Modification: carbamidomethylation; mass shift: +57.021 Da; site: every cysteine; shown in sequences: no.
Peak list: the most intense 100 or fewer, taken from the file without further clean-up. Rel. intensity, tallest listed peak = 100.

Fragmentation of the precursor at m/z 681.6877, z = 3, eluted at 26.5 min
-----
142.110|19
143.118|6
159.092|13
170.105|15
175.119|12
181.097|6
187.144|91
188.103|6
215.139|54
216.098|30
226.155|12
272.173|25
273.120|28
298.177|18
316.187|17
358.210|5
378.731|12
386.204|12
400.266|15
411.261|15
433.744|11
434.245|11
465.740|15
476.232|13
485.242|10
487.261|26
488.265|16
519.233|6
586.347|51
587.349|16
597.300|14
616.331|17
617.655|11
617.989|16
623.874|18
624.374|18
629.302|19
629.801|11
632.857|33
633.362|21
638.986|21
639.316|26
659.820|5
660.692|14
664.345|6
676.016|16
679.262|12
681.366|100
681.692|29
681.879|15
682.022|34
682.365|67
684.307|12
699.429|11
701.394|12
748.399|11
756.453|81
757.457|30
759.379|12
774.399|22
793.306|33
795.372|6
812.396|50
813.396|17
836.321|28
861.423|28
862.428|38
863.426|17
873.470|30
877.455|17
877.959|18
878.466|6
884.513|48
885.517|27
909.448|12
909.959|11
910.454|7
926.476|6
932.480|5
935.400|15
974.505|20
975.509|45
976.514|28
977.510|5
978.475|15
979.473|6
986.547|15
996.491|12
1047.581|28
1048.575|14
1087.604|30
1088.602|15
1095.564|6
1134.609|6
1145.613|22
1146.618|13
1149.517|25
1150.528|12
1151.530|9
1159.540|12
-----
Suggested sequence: KPPM(+15.99)IDNPSYQGIWKPR 0.99
Formula: C93H143N25O25S; Theoretical neutral mass: 2042.0408 Da; Intensity explained: 37%; Species: Homo sapiens; Observed mass: 2042.041 Da; Order taken from the database: P3-N7
Matched peaks: {"159.092": "W immonium", "175.119": "y1", "226.155": "b2", "272.173": "y2", "378.731": "y6++", "400.266": "y3", "434.245": "y7-NH3++", "586.347": "y4", "587.349": "y4 M+1", "616.331": "y10++", "638.986": "y16+++", "639.316": "y16+++ M+1", "664.345": "y11-H2O++", "676.016": "prec-NH3+++", "681.692": "prec+++", "682.022": "prec+++ M+1", "684.307": "internal PPM(+15.99)IDN", "699.429": "y5", "748.399": "b7-CH4SO", "756.453": "y6", "757.457": "y6 M+1", "795.372": "b7-NH3", "812.396": "b7", "813.396": "b7 M+1", "877.455": "b15-H2O++", "877.959": "b15-H2O++ M+1", "878.466": "b15-H2O++ M+2", "884.513": "y7", "885.517": "y7 M+1", "909.448": "b8", "910.454": "b8 M+1", "926.476": "b16-NH3++", "932.480": "b9-CH4SO", "978.475": "b9-H2O", "979.473": "b9-H2O M+1", "996.491": "b9", "1047.581": "y8", "1134.609": "y9", "1159.540": "b10"}

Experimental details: Organism of origin: Homo sapiens. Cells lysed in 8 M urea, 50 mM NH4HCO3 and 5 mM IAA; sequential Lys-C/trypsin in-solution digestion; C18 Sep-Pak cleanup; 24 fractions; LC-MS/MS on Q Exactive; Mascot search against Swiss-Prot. The technique used to fragment the peptides was HCD.